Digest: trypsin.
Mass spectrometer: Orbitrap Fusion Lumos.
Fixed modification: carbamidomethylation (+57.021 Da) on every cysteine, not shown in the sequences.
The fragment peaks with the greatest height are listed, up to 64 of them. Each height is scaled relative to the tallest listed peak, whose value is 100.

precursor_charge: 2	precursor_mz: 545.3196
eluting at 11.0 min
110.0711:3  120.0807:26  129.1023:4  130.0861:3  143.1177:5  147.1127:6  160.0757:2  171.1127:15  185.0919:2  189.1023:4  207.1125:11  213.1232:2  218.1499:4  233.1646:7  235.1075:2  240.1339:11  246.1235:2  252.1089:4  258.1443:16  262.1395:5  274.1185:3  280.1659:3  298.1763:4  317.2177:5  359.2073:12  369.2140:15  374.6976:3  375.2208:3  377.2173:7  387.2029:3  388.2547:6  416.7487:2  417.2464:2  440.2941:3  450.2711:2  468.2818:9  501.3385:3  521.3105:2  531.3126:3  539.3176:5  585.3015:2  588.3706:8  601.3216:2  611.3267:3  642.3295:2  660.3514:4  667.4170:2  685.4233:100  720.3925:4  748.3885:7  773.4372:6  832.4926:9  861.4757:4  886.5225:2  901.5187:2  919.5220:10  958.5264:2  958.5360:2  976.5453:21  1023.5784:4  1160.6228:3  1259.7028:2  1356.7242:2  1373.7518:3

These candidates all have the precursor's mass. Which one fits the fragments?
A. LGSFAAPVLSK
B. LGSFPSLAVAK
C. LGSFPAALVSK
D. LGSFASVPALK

Selected: B, LGSFPSLAVAK.

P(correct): 0.99
Fragment annotation: [(120.08, "imm F"), (129.10, "y1-H2O"), (130.09, "y1-NH3"), (143.12, "a2"), (147.11, "y1"), (171.11, "b2"), (185.09, "int(PS)"), (207.11, "int(SF-CO)"), (218.15, "y2"), (235.11, "int(SF)"), (240.13, "b3-H2O"), (258.14, "b3"), (280.17, "int(PSL-H2O)"), (298.18, "int(PSL)"), (317.22, "y3"), (369.21, "int(PSLA)"), (387.20, "b4-H2O"), (388.25, "y4"), (416.75, "y8²⁺"), (468.28, "int(PSLAV)"), (501.34, "y5"), (539.32, "int(PSLAVA)"), (588.37, "y6"), (667.42, "y7-H2O"), (685.42, "y7"), (832.49, "y8"), (901.52, "y9-H2O"), (919.52, "y9"), (958.54, "y10-H2O"), (976.55, "y10")]